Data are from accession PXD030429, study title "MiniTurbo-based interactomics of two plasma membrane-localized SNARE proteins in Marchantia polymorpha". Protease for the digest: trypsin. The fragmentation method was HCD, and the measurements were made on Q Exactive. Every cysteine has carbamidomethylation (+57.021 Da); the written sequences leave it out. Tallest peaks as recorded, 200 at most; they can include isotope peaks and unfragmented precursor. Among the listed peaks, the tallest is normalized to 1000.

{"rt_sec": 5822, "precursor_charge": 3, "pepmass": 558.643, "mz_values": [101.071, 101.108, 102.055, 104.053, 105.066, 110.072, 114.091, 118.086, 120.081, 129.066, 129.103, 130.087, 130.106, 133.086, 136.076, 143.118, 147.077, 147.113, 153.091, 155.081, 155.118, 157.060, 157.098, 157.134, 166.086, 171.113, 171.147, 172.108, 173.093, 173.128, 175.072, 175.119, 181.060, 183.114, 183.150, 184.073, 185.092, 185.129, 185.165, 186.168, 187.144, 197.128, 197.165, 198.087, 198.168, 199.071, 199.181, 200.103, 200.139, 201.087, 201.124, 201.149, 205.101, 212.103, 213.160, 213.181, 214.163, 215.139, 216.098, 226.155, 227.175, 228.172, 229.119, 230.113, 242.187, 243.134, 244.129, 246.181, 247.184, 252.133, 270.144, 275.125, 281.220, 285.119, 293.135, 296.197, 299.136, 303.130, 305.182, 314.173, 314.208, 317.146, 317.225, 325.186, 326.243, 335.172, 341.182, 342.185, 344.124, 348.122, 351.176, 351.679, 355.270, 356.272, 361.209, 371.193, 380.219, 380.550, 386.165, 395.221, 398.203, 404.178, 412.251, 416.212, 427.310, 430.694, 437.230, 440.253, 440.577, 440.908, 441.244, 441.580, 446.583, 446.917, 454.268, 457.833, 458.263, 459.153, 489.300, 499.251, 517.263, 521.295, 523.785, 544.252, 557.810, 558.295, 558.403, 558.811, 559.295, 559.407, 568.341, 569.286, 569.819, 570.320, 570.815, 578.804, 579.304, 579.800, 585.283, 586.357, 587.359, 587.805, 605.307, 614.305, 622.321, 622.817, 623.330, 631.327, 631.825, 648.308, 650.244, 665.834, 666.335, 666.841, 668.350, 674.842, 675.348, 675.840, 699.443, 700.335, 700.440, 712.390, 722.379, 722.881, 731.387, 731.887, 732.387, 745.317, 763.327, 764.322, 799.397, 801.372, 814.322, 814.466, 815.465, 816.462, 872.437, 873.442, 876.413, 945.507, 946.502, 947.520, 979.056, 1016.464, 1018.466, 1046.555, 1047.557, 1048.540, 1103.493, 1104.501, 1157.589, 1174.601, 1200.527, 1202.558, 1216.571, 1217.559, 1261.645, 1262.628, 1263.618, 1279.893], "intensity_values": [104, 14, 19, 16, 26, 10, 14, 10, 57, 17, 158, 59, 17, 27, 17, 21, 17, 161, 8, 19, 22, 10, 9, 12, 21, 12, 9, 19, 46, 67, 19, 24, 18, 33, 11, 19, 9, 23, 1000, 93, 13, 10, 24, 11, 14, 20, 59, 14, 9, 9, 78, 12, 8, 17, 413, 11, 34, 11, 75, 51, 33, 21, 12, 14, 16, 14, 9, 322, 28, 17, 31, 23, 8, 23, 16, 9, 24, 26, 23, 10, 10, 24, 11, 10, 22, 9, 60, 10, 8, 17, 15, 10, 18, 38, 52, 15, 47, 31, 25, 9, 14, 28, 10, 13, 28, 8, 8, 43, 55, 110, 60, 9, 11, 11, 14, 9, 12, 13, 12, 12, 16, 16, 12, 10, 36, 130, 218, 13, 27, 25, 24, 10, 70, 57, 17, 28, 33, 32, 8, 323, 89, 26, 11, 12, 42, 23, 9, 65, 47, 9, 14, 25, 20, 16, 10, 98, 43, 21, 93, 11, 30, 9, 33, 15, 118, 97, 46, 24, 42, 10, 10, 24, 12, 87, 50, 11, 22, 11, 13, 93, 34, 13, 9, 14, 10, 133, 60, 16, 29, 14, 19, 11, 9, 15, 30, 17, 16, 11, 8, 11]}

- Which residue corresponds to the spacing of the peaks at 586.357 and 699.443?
  Subtraction gives 113.086, which matches the residue mass of leucine or isoleucine (L/I) (113.084).

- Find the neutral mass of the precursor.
  The expression (m/z − 1.00728) × 3 evaluates to 1672.907 Da.

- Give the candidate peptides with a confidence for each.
  1) VILSSQTMDIPKDVK - secure

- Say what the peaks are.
  101.071 imm. Q, 101.108 imm. K, 104.053 imm. M, 129.103 y1-H2O, 130.087 y1-NH3, 130.106 y1-H2O isotope, 147.077 int SS-CO, 147.113 y1, 157.060 int SS-H2O, 173.128 int LS-CO, 175.072 int SS, 183.114 int LS-H2O, 185.165 a2, 186.168 a2 isotope, 198.087 int SQ-H2O, 199.181 int IL-CO, 201.124 int LS, 212.103 int QT-H2O, 213.160 b2, 214.163 b2 isotope, 216.098 int SQ, 226.155 int PK, 227.175 int IL, 228.172 y2-H2O, 229.119 int DI, 230.113 int QT, 244.129 int KD, 246.181 y2, 247.184 y2 isotope, 285.119 int SSQ-H2O, 296.197 int ILS-H2O, 299.136 int SQT-H2O, 303.130 int SSQ, 314.208 int ILS, 317.146 int SQT, 326.243 b3, 341.182 int PKD, 342.185 int PKD isotope, 348.122 int TMD, 361.209 y3, 404.178 int SSQT, 416.212 int LSSQ, 440.253 int PKDV, 454.268 int DIPK, 489.300 y4, 523.785 y9²⁺, 568.341 y5-H2O, 578.804 y10-H2O²⁺, 579.304 y10-H2O²⁺ isotope, 579.800 y10-H2O²⁺ 2nd isotope, 586.357 y5, 587.359 y5 isotope, 587.805 y10²⁺, 622.321 y11-H2O²⁺, 631.327 y11²⁺, 631.825 y11²⁺ isotope, 665.834 y12-H2O²⁺, 666.335 y12-H2O²⁺ isotope, 666.841 y12-H2O²⁺ 2nd isotope, 674.842 y12²⁺, 675.348 y12²⁺ isotope, 699.443 y6, 700.440 y6 isotope, 712.390 b7-NH3, 722.379 y13-H2O²⁺, 722.881 y13-H2O²⁺ isotope, 731.387 y13²⁺, 731.887 y13²⁺ isotope, 732.387 y13²⁺ 2nd isotope, 814.466 y7, 815.465 y7 isotope, 816.462 y7 2nd isotope, 945.507 y8, 1046.555 y9, 1047.557 y9 isotope, 1157.589 y10-NH3, 1261.645 y11

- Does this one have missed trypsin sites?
  The missed-cleavage count is 1, with no cut after K12.